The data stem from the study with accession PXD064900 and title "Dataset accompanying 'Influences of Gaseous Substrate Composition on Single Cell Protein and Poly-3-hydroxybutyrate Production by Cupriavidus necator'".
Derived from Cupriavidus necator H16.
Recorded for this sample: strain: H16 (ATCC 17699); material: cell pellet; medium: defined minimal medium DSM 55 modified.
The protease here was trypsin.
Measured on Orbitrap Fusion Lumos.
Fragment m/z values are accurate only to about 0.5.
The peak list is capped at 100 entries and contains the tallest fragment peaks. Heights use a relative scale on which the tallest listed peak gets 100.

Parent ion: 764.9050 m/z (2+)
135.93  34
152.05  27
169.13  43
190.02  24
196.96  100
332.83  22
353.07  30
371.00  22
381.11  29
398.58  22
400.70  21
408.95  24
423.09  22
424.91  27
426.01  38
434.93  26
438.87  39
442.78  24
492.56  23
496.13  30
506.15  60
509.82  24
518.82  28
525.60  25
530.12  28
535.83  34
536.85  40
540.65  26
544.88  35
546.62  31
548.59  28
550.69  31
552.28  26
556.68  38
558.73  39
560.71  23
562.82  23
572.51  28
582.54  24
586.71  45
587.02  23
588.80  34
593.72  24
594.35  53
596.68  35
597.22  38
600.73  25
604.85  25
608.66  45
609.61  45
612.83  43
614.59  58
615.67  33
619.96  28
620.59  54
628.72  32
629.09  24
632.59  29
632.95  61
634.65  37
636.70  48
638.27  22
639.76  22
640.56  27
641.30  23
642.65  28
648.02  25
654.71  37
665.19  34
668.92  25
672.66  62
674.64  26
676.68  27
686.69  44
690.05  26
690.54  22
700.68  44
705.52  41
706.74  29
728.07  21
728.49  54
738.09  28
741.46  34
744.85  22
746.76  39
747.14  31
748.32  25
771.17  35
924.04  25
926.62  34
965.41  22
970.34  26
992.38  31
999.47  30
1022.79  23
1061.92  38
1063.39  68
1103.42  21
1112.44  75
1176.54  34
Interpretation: GVPVLADEIEALM(+15.99)R, probability 90%
Formula: C66H113N17O22S | Monoisotopic mass: 1527.7967 Da | Share of listed intensity explained: 10% | From protein: Xaa-Pro aminopeptidase (pepQ, Q0KEB5) | Location: 444-457 | Order taken from the database: G1-V2, D7-E10, L12-R14
Fragment assignments:
* 353.07 = b4+
* 434.93 = y3+
* 506.15 = y4+
* 588.80 = y10++
* 638.27 = y11++
* 686.69 = y12++
* 992.38 = y8+
* 1063.39 = y9+
* 1176.54 = y10+